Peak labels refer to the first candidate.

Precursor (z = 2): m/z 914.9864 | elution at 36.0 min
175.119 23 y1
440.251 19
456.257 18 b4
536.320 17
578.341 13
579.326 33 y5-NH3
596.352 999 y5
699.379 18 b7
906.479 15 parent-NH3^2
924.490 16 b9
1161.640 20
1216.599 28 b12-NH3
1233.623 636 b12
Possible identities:
- RAVESGVPQPPDPPVQR [fairly confident, 90%]
Modifications: none
Formula: C79H129N25O25
Bond coverage: 5 of 16
Protein: BRCA2 and CDKN1A-interacting protein (BCCIP, Q9P287)
Measured neutral mass: 1827.958 Da
Residues whose order the peaks leave open: R1-E4, S5-V7, P8-Q9, P10-D12, P13-Q16

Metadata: The specimen is from Homo sapiens. Enzyme: trypsin. For these spectra the fragmentation method was HCD.